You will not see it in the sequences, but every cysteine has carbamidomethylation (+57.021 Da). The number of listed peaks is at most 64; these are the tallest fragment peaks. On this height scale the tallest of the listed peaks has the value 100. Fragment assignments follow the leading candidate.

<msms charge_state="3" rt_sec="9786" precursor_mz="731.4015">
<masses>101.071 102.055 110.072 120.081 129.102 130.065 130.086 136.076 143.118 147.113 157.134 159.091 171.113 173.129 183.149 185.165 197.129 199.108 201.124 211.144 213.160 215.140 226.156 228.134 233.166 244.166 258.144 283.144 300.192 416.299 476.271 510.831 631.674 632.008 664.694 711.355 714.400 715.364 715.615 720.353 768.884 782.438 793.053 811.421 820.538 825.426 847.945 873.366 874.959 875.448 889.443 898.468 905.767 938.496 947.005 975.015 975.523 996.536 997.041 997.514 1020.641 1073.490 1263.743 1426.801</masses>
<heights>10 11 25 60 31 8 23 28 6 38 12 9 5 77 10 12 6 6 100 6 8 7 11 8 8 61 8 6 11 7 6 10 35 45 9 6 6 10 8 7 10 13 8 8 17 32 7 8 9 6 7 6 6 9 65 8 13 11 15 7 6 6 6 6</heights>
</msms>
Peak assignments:
101.071	Q immonium
110.072	H immonium
129.102	y1-H2O
130.086	y1-NH3
136.076	Y immonium
147.113	y1
171.113	int PT-CO
173.129	a2
183.149	int LP-CO
185.165	int IV-CO
197.129	int VP
199.108	int PT
201.124	b2
211.144	int LP
213.160	int IV
226.156	y2-H2O
244.166	y2
300.192	b3
510.831	y9++
631.674	y16+++
632.008	y16+++ isotope
664.694	y17+++
782.438	y13++
820.538	y7
847.945	y14++
898.468	y15++
938.496	y16-NH3++
947.005	y16++
975.015	b17++
975.523	b17++ isotope
996.536	y17++
997.041	y17++ isotope
1020.641	y9
1263.743	y11
1426.801	y12
Candidate sequences:
1. SIVPTMHYQDSLPRLPIPK (confidence 0.99)
Calculated monoisotopic mass: 2191.1823 Da
Matched intensity: 72%
From protein: Carnitine O-palmitoyltransferase 2, mitochondrial (CPT2, P23786)
Protein positions: 38-56
Taxon: Homo sapiens
Residues whose order the peaks leave open: S1-I2, Q9-D10, S11-L12, P13-I17

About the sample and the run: The sample is from Homo sapiens. Recorded for this sample: method: Q Exactive, LC-MS/MS. Proteolysis was carried out with trypsin. Fragmentation was carried out by HCD.